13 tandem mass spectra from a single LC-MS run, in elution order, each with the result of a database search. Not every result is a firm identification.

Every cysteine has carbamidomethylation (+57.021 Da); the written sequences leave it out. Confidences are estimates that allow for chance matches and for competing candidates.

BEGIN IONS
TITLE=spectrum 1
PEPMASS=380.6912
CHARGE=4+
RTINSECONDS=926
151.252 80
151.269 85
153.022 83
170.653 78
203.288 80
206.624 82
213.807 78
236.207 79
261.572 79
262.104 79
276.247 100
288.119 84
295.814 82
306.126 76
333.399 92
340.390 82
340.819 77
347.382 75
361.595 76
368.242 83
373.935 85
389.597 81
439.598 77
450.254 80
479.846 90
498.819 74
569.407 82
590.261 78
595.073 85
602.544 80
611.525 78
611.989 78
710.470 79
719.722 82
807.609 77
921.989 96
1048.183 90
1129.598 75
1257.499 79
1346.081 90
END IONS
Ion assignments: no assignments
Best match: no confident match

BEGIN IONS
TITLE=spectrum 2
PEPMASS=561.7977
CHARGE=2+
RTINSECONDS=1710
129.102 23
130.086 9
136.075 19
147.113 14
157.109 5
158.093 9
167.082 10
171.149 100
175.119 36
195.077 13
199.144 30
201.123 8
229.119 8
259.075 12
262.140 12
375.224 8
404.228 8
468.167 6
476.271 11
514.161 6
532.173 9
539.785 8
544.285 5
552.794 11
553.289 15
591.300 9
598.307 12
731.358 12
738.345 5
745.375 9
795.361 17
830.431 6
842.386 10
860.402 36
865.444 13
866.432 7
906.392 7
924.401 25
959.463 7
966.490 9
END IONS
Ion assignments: 175.119 = y1, 865.444 = y7, 966.490 = y8, 157.109 = y1-H2O, 158.093 = y1-NH3, 552.794 = parent-H2O++, 553.289 = parent-NH3++, 136.075 = imm. Y
Best match: RTPISEYTR
ID confidence: moderate, 75%
Alternatives: none close
Looks chimeric with: VVEGM[Oxidation]DTIDK (2+), giving 147.113 = y1, 199.144 = b2, 262.140 = y2, 375.224 = y3, 476.271 = y4, 591.300 = y5, 924.401 = y8

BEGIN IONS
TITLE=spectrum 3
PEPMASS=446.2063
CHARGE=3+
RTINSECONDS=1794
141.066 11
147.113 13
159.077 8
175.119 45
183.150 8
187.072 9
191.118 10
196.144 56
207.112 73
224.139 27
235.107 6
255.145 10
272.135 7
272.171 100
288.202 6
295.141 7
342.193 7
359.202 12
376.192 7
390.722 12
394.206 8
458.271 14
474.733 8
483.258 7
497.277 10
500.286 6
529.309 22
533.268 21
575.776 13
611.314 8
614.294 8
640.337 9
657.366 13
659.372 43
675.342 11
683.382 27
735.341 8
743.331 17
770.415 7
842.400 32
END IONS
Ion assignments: 175.119 = y1, 376.192 = y4, 735.341 = y7, 474.733 = y9++, 575.776 = y11++, 187.072 = b2, 159.077 = a2
Best match: ADAMGRPFDGGSR
ID confidence: moderate, 75%
Alternatives: none close
Looks chimeric with: VPSAQQAQAVSPR (3+), giving 272.171 = y2, 359.202 = y3, 458.271 = y4, 483.258 = b5, 529.309 = y5, 611.314 = b6, 657.366 = y6

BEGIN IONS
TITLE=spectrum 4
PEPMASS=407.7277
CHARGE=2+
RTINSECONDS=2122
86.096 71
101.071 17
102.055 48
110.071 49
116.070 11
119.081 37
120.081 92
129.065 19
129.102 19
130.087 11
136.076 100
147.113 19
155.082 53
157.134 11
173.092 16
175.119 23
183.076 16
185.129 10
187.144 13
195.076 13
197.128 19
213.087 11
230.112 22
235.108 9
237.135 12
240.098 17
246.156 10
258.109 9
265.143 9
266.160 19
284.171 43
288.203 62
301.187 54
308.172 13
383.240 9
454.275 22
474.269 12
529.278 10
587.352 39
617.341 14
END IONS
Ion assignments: 147.113 = y1, 301.187 = y3, 529.278 = y5, 265.143 = y5++, 129.102 = y1-H2O, 130.087 = y1-NH3, 197.128 = b2-H2O, 187.144 = a2, 86.096 = imm. L/I
Best match: LTAPMPGK
ID confidence: low, 55%
Alternatives: none close

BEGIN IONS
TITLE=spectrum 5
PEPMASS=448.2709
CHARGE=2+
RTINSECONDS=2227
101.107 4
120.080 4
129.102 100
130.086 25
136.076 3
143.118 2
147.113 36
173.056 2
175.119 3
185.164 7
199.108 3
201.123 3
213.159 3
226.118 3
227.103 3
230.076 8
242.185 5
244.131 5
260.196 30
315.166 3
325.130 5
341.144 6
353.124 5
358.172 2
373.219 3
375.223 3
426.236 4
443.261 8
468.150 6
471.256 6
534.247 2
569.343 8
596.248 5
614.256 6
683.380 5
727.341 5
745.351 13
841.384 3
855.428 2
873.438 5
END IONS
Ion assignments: no assignments
Best match: no confident match

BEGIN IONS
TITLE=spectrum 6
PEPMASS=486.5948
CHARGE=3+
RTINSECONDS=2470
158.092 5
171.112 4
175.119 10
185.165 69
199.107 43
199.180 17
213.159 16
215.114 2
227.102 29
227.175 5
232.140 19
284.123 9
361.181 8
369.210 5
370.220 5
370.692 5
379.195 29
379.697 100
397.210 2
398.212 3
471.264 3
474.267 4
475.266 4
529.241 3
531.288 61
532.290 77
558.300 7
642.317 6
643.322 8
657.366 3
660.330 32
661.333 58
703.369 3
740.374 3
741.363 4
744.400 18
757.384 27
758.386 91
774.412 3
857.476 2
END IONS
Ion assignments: 175.119 = y1, 531.288 = y4, 703.369 = y6, 529.241 = b4, 642.317 = b5, 158.092 = y1-NH3
Best match: REDQIITAQVER
ID confidence: low, 50%
Alternatives: none close
Looks chimeric with: LVPEGIEGR (2+), giving 213.159 = b2, 232.140 = y2, 361.181 = y3, 474.267 = y4, 660.330 = y6, 757.384 = y7

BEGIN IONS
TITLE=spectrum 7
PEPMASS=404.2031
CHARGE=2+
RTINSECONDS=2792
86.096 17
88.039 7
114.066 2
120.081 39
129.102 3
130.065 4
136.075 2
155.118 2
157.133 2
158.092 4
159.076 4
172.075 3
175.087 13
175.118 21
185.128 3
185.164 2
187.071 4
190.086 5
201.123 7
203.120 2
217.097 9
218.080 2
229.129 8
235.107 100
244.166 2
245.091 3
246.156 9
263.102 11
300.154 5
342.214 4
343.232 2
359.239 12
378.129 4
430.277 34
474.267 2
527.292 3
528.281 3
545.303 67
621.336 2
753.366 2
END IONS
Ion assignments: 175.118 = y1, 246.156 = y2, 359.239 = y3, 430.277 = y4, 545.303 = y5, 263.102 = b2, 378.129 = b3, 158.092 = y1-NH3, 229.129 = y2-NH3, 342.214 = y3-NH3, 527.292 = y5-H2O, 528.281 = y5-NH3, 245.091 = b2-H2O, 88.039 = a1, 235.107 = a2, 157.133 = internal AL-CO, 159.076 = internal DA-CO, 185.128 = internal AL, 187.071 = internal DA, 300.154 = internal DAL, 86.096 = imm. L/I, 120.081 = imm. F
Best match: DFDALAR
ID confidence: high, 90%
Alternatives: none close

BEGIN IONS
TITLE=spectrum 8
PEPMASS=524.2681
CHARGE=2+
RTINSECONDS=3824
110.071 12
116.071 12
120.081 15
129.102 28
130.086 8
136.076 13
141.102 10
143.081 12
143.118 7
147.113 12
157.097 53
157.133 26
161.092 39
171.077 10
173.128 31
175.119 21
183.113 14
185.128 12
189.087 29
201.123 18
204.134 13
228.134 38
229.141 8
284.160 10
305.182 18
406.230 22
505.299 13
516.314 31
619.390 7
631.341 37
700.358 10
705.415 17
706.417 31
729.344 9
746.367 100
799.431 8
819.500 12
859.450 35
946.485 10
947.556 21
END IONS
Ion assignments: no assignments
Best match: none found
Part of the spectrum fits: VGALSIVTTGK (2+), giving 147.113 = y1, 157.097 = b2, 204.134 = y2, 228.134 = b3, 305.182 = y3, 406.230 = y4, 505.299 = y5, 705.415 = y7

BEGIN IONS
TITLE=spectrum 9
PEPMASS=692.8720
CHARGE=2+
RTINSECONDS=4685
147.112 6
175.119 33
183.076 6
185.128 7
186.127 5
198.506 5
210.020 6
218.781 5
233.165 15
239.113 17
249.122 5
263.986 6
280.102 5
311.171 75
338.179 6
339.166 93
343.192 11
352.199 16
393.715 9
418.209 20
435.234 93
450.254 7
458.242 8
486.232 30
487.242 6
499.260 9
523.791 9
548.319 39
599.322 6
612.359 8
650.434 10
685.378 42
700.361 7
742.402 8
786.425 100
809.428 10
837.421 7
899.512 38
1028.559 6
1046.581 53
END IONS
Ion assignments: no assignments
Best match: unidentified

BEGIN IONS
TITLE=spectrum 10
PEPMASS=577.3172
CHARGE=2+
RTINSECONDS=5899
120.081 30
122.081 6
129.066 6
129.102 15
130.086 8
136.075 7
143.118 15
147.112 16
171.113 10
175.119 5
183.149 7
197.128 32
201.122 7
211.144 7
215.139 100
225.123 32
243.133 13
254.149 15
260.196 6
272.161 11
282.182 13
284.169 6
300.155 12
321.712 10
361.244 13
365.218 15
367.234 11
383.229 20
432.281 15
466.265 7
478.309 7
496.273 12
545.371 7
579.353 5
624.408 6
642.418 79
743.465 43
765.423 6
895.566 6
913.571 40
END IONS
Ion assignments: no assignments
Best match: none found

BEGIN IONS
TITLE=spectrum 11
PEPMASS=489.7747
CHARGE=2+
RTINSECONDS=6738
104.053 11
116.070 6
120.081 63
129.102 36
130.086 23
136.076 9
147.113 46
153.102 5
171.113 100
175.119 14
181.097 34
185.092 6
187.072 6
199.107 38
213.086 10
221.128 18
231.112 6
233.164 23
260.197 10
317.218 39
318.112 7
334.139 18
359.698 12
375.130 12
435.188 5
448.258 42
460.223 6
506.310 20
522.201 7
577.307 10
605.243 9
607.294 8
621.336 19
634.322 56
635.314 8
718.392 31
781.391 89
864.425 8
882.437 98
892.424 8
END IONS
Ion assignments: 175.119 = y1, 506.310 = y4, 621.336 = y5, 718.392 = y6, 359.698 = y6++, 233.164 = a2, 120.081 = imm. F
Best match: LFPDLFAR
ID confidence: high, 85%
Alternatives: none close

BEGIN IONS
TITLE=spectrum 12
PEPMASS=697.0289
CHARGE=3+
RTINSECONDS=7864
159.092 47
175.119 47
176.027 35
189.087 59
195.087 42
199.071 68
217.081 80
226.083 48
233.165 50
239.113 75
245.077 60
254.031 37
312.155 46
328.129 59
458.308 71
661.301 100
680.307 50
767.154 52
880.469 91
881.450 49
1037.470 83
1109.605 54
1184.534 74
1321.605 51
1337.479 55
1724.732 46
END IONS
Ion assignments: 175.119 = y1, 458.308 = y4, 1109.605 = y9, 880.469 = y15++, 217.081 = b2, 199.071 = b2-H2O, 312.155 = b3-H2O, 189.087 = a2
Best match: DTLAELEHAFKFNDAVLR
ID confidence: high, 90%
Alternatives: none close

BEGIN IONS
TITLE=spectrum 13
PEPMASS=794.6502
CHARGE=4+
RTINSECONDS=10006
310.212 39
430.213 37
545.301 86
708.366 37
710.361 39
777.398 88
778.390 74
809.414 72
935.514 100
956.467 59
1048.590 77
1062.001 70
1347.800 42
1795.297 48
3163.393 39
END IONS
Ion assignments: 545.301 = y4, 708.366 = y5, 809.414 = y6, 956.467 = y7, 310.212 = internal PVI
Best match: VPVINGLTNEYHPCQVLADVFTYIEQR
ID confidence: low, 60%
Alternatives: none close

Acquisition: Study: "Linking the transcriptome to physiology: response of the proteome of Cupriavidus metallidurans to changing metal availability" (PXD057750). Biological source: Cupriavidus metallidurans CH34. Cupriavidus metallidurans CH34 and its plasmid-free derivative AE104 were challenged with a toxic metal mix or starved of metals with EDTA and compared with untreated controls. Label-free bottom-up proteomics measured the proteome changes after 3 hours (1.5 cell duplications), in soluble and membrane fractions. Digestion was done with trypsin. Which instrument and fragmentation? Orbitrap Exploris 480 and HCD.